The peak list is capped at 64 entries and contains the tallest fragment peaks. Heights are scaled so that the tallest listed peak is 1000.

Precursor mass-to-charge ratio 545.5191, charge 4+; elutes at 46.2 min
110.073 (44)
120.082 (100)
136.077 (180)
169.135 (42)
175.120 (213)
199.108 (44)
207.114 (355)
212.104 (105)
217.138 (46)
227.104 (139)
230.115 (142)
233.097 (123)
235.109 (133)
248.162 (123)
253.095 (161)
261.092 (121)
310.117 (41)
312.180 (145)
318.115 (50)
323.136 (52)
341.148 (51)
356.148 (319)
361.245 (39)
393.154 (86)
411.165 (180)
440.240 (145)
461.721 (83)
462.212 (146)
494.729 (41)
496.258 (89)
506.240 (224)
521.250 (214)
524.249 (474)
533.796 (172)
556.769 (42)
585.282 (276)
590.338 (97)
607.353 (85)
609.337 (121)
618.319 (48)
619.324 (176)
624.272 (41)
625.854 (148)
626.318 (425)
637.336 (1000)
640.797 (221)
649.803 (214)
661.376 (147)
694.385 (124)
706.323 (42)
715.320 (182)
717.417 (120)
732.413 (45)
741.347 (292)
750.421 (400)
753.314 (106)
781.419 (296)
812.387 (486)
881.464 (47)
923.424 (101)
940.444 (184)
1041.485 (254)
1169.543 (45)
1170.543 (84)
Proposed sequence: DHGTLLIMEGATQADWQHR (firm)
Molecular formula: C93H143N29O30S | Precursor error: +9.0 ppm | Species: Homo sapiens | Order not fixed by the main ion series: D1-H2
Ions assigned: imm. H 110.073 | y1 175.120 | internal-TQ-H2O 212.104 | internal-TQ 230.115 | internal-ME-CO 233.097 | b2 253.095 | internal-ME 261.092 | b3 310.117 | y2 312.180 | internal-MEG 318.115 | b4-H2O 393.154 | b4 411.165 | y3 440.240 | y7-H2O++ 461.721 | y7-NH3++ 462.212 | a5 496.258 | b5-H2O 506.240 | y8++ 521.250 | b5 524.249 | y9++ 556.769 | y10++ 585.282 | a6 609.337 | b6-H2O 619.324 | y4 626.318 | b6 637.336 | y11-H2O++ 640.797 | y11++ 649.803 | y12-H2O++ 706.323 | y12++ 715.320 | b7-H2O 732.413 | y5 741.347 | b7 750.421 | y6 812.387 | b8 881.464 | y7-NH3 923.424 | y7 940.444 | y8 1041.485 | y10 1169.543

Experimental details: Sample from Homo sapiens. Dissociation method: HCD.